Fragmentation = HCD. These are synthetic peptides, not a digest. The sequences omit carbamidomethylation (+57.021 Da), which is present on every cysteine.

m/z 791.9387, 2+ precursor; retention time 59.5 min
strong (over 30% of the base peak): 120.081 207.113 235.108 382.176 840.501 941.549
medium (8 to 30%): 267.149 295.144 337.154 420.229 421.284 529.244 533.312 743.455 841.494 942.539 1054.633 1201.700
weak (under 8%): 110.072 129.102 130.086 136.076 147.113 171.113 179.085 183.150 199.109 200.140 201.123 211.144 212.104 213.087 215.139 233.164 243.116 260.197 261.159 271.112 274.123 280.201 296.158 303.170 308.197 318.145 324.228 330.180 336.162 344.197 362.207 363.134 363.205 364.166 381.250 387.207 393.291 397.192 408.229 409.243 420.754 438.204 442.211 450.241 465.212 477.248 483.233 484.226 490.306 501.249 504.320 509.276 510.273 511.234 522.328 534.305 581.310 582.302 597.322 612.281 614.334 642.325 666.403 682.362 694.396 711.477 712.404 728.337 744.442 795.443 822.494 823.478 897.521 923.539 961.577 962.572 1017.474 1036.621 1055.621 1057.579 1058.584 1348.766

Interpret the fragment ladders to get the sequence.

Given a precursor m/z of 791.9387 and a charge of 2+, the neutral mass equals 1581.863 Da.

y ladder, starting at 19.018 for water plus a proton, read from the C-terminus:
y1 147.113: +128.095 = K
y2 260.197: +113.084 = L/I
y3 420.229: +160.032 = C(+57.02)
y4 533.312: +113.083 = L/I
y6 743.455: +210.143 = a mass that would fit L/I + P
y7 840.501: +97.046 = P
y8 941.549: +101.048 = T
y9 1054.633: +113.084 = L/I
y10 1201.700: +147.067 = F
y11 1348.766: +147.066 = F
Whole peptide (MH+) minus the last y ion: 234.10 = a mass that would fit A + Y, or F + S, or H + P

b-ion series, N-terminus onward, starting at 1.007 (a proton):
b2 235.108: +234.101 = a mass that would fit A + Y, or F + S, or H + P
b3 382.176: +147.068 = F
b4 529.244: +147.068 = F
b5 642.325: +113.081 = L/I

That gives (234.101 Da)FFLTP(210.143 Da)LCLK; these steps do not settle the rest. Each L may be isoleucine.

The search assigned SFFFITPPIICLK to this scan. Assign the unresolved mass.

Gap 234.101 -> SF (234.100)
Gap 210.143 -> PI (210.137)
Calculated mass 1581.863 Da; observed 1581.863 Da.

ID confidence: firm
Fragment matches: 840.501 y7, 382.176 b3, 941.549 y8, 235.108 b2, 120.081 Imm-F, 207.113 a2, 267.149 int FF-CO, 295.144 int FF, 1054.633 y9, 420.229 y3, 743.455 y6, 533.312 y4, 529.244 b4, 1201.700 y10, 501.249 a4, 420.754 y7++, 364.166 b3-H2O, 308.197 int PPI, 581.310 int PPIIC, 694.396 int PPIICL, 233.164 int FI-CO, 261.159 int FI, 215.139 int IT, 511.234 b4-H2O, 409.243 int ITPP, 362.207 int FIT, 211.144 int PI, 147.113 y1, 183.150 int PI-CO, 260.197 y2, 509.276 int FFIT, 274.123 int IC, 442.211 int FFF, 408.229 int FFI, 344.197 int FIT-H2O, 129.102 y1-H2O, 199.109 int TP, 171.113 int TP-CO, 642.325 b5, 130.086 y1-NH3, 614.334 a5, 1348.766 y11, 923.539 y8-H2O, 324.228 int PII, 1036.621 y9-H2O, 387.207 int IIC, 823.478 y7-NH3, 296.158 int TPP